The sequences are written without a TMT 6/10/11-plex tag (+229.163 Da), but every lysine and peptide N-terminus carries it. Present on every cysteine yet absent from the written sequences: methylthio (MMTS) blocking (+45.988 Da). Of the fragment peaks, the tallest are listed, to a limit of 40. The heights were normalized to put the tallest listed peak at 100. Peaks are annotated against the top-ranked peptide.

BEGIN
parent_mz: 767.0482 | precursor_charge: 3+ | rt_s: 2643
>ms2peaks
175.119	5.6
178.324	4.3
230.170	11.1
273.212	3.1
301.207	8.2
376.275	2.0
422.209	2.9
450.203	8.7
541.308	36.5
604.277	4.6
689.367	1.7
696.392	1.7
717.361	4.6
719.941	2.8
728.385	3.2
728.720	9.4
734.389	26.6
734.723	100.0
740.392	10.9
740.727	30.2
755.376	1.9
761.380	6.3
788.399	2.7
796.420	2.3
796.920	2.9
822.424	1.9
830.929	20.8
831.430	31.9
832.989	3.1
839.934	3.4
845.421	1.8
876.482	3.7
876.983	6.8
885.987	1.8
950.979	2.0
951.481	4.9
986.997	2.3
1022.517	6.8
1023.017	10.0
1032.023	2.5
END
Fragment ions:
- 541.308: y5
- 831.430: b14-H3PO4(2+)+i
- 734.389: precursor-H3PO4(3+)
- 830.929: b14-H3PO4(2+)
- 230.170: cleaved tag
- 450.203: b2
- 301.207: b1
- 876.983: y17-H3PO4(2+)+i
- 761.380: precursor-NH3(3+)
- 175.119: y1
- 604.277: b4
- 717.361: b5
- 876.482: y17-H3PO4(2+)
- 273.212: a1
- 422.209: a2
- 796.920: b13(2+)+i
- 788.399: b6
- 796.420: b13(2+)
- 950.979: y18-H3PO4(2+)
- 845.421: b7
- 689.367: a5
Rank 1: ACPGLAGSASGSKS[Phospho]PPATR (prob. 0.95)
PTMs: phosphorylation on S14
Mass error: -1.7 ppm
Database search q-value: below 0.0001
Source protein: Protein capicua homolog (Cic, Q924A2)
Residues: 7-25
Stretches of unproven order: P3-G4, S8-K13, P15-T18

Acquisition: Organism of origin: Mus musculus. The peptides come from proteins digested with trypsin. Acquisition was done on Orbitrap Fusion Lumos.